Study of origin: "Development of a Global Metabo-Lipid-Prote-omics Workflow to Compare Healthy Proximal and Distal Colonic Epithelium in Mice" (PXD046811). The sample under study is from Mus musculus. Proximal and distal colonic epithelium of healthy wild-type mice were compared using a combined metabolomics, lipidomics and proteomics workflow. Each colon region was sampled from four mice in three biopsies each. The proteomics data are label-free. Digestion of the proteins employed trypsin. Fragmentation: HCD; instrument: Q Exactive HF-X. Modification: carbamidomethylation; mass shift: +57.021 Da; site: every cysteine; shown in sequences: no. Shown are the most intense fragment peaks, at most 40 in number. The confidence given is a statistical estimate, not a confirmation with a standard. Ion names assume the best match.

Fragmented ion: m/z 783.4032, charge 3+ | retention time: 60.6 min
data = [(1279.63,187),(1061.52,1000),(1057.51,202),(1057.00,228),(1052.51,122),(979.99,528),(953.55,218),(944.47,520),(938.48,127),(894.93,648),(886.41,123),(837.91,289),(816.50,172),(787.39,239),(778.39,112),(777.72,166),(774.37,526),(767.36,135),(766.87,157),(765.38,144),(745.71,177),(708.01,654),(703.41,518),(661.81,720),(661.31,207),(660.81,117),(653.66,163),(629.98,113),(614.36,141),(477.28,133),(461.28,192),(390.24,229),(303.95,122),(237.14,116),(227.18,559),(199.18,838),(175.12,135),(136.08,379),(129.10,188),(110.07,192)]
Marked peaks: y1 = 175.12, y7 = 703.41, y8 = 816.50, y9 = 953.55, y9²⁺ = 477.28, y14²⁺ = 787.39, y15²⁺ = 837.91, y16²⁺ = 894.93, y17²⁺ = 944.47, y18²⁺ = 979.99, y18³⁺ = 653.66, y19²⁺ = 1061.52, y19³⁺ = 708.01, y20³⁺ = 745.71, b2 = 227.18, b3 = 390.24, b4 = 461.28, b13²⁺ = 766.87, y14-H2O²⁺ = 778.39, y16-NH3²⁺ = 886.41, y19-H2O²⁺ = 1052.51, a2 = 199.18, prec-NH3³⁺ = 777.72, Imm-H = 110.07, Imm-Y = 136.08
Hits:
#1 LLYAVNTHCHADHITGTGVLR (confidence 99%)
Chemical formula: C102H162N32O30S
Share of listed intensity explained: 72%
Protein match: Persulfide dioxygenase ETHE1, mitochondrial (Ethe1, Q9DCM0)
Location: 72-92
Organism: Mus musculus
Observed mass: 2347.188 Da
Residues the ladder does not order: H8-D12, T15-L20